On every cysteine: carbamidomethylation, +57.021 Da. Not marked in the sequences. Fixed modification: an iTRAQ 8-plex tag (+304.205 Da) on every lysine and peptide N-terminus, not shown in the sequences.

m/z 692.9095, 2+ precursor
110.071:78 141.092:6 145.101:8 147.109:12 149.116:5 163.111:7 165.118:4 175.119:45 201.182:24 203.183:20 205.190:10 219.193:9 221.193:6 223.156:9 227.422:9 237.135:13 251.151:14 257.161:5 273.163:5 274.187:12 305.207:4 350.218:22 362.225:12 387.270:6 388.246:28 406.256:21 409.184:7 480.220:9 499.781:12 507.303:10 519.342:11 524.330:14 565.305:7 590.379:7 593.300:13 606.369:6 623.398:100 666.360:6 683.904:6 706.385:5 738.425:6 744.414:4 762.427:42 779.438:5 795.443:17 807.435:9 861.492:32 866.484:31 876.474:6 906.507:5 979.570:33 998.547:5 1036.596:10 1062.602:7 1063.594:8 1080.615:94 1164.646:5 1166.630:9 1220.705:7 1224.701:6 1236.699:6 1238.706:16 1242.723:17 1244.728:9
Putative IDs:
1. TLAGDVHIVR 0.99
PTMs: only the fixed ones
Formula: C54[13C]7H105N18[15N]O17
Explained intensity: 57%
Order taken from the database: none
Identified fragments:
110.071: immonium H
175.119: y1
223.156: HI-28 internal
237.135: VH internal
251.151: HI internal
257.161: y2-17
274.187: y2
350.218: VHI internal
387.270: y3
406.256: b1
409.184: GDVH internal
499.781: b7^2
507.303: y4-17
519.342: b2
524.330: y4
590.379: b3
606.369: y5-17
623.398: y5
683.904: precursor-18^2
738.425: y6
744.414: b5-18
762.427: b5
795.443: y7
861.492: b6
866.484: y8
979.570: y9
998.547: b7

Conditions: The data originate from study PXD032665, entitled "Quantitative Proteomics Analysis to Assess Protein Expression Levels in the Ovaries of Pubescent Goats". This one is from Capra hircus. Protein digestion was performed with trypsin. Which instrument? Q Exactive HF.